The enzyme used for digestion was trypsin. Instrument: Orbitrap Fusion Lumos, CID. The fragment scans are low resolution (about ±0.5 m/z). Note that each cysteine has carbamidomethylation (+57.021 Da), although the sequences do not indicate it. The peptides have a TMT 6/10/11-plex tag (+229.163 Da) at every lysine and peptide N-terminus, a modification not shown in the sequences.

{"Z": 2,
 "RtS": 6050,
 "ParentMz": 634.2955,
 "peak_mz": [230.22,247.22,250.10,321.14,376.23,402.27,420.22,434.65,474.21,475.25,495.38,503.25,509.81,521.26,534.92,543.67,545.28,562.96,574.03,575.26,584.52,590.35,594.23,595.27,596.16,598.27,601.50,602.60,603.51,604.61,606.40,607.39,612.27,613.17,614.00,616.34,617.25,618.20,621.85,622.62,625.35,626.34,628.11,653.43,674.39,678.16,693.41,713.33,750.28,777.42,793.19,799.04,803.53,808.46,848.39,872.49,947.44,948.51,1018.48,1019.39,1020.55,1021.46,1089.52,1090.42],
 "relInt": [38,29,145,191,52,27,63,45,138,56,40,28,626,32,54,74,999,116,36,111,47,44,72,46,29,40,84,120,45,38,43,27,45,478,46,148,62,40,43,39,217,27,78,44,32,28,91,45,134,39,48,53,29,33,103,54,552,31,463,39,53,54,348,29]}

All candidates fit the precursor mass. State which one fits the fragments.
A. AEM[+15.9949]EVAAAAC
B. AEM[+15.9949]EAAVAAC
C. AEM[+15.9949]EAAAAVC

Candidate B: AEM[+15.9949]EAAVAAC. Tally of matched b and y ions: 5 for A, 8 for B and 4 for C.

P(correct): 99%
Matched peaks:
- y2, 250.10
- y3, 321.14
- y4, 420.22
- b5, 777.42
- b6, 848.39
- b7, 947.44
- b8, 1018.48
- b9, 1089.52
- precursor-H2O++, 625.35
- b7 M+1, 948.51
- b8 M+1, 1019.39
- b9 M+1, 1090.42